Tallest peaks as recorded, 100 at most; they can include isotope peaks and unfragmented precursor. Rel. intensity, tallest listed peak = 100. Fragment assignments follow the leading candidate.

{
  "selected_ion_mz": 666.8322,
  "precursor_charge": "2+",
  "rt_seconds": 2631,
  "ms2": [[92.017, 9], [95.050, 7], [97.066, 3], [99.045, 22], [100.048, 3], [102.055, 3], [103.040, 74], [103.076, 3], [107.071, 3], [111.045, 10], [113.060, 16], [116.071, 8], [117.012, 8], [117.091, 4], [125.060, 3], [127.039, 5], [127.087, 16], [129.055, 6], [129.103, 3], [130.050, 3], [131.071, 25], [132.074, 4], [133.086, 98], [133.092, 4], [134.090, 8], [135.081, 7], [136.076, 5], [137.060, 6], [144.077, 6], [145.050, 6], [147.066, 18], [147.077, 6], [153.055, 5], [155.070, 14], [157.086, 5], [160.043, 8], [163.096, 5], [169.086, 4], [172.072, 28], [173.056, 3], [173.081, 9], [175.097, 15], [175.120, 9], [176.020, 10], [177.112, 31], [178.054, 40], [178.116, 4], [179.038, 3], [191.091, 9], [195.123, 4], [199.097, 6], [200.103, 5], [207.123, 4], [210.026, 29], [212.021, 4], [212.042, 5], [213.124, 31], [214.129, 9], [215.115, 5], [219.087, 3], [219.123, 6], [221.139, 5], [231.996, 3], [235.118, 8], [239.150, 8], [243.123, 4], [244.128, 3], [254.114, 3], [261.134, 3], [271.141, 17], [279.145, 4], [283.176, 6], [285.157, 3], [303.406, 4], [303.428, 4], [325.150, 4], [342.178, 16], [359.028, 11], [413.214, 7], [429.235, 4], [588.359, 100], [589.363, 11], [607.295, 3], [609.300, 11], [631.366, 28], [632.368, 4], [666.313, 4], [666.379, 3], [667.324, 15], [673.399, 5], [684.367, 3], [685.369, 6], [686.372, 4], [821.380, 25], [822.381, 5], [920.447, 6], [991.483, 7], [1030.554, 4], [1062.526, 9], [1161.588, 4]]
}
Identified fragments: y(1) +R at 175.120, y(5) at 609.300, y(7) +PD at 821.380, y(8) +V at 920.447, y(9) +A at 991.483, y(10) +A at 1062.526, y(11) +V at 1161.588, b(1) +[+43.0058]-Q at 172.072, b(2) +V at 271.141, b(3) +A at 342.178, b(4) +A at 413.214, b(2)-NH3 at 254.114, b(3)-NH3 at 325.150, a(1) at 144.077, E immonium at 102.055, Y immonium at 136.076, y(7) isotope at 822.381
Candidate: [+43.0058]-QVAAVPDYAAER
Confidence: probable
Molecular formula: C57H89N17O20 | Calculated monoisotopic mass: 1331.6470 Da | Bond coverage: 7 of 11 | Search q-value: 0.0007 | Source protein: Lipoprotein (NITINOP_0116, A0A0S4KRY2) | Precursor neutral mass: 1331.650 Da

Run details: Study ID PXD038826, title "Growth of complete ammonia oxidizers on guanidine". The sample is from Candidatus Nitrospira inopinata. Proteins were proteolysed with trypsin. MS2 spectra: HCD, acquired on Q Exactive HF.